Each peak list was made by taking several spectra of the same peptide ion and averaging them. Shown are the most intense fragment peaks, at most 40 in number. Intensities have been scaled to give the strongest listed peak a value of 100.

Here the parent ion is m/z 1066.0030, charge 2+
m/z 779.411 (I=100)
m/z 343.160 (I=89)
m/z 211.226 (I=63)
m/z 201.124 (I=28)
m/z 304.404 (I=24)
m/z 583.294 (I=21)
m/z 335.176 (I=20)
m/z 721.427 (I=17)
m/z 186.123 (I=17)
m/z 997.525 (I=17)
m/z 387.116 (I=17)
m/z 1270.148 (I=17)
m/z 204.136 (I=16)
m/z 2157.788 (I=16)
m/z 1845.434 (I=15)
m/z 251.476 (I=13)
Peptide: DLNVANMDNFFAPVFTMGK 90%
PTMs: none | Calculated monoisotopic mass: 2129.9914 Da | Intensity explained: 63% | Bonds covered: 6 of 18 | Order taken from the database: D1-N3, V4-F10, F11-A12, P13-V14, F15-T16, G18-K19
Fragment assignments: 204.14 (y2) | 335.18 (y3) | 583.29 (y5) | 779.41 (y7) | 997.53 (y9) | 343.16 (b3) | 186.12 (y2-18) | 201.12 (a2)

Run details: The specimen is from Escherichia coli. For these spectra the fragmentation method was HCD.